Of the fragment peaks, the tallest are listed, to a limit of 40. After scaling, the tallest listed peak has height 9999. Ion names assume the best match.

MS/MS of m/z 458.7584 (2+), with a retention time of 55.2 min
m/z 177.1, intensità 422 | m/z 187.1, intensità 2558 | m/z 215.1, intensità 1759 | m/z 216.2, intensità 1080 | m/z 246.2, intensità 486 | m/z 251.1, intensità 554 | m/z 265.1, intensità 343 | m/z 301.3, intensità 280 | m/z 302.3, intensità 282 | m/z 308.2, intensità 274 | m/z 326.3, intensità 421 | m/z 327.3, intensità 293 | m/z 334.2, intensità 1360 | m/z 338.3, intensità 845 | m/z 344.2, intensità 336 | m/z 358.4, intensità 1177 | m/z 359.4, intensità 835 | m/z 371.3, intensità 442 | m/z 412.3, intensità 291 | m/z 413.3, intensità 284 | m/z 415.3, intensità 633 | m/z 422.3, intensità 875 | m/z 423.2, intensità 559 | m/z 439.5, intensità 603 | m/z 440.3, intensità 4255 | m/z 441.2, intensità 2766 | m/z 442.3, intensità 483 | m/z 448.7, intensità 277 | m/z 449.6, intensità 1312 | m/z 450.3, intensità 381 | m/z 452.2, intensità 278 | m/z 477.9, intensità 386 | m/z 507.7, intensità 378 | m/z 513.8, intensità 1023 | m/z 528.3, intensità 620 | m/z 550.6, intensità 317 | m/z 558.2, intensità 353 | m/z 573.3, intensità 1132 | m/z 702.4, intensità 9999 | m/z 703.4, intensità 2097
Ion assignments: a2 at 187.1, b2 at 215.1, y2 at 246.2, b3-H2O at 326.3, b3 at 344.2, y4-H2O at 440.3, prec-H2O^2 at 449.6, b5 at 558.2, y5 at 573.3, y6 at 702.4, y6 13C at 703.4
Best candidate: TIEDVLAR, 95%
PTMs: none; Explained intensity: 57%; Cleavages seen: 4 of 7; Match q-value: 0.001; Residues the ladder does not order: T1-I2, D4-V5, A7-R8

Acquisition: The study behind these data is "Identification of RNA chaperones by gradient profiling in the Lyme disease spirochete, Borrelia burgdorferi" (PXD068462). The sample is from Borreliella burgdorferi. Gradient profiling of Borrelia burgdorferi lysate on a glycerol gradient to find RNA-binding proteins that co-sediment with small RNAs and nascent mRNAs. Proteins in each gradient fraction of one lysate were identified by label-free LC-MS/MS; candidate proteins were then tested for RNA chaperone activity in vitro. Conditions of this sample: run type: fraction series; strain: B31-5A4; material: cell lysate; medium: BSK-II medium; extract: glycerol gradient 10-40% fraction; fraction: fraction 5. Digestion protease: trypsin. Measured on LTQ Orbitrap Velos (CID). Low-resolution MS/MS; allow 0.5 m/z on fragment masses.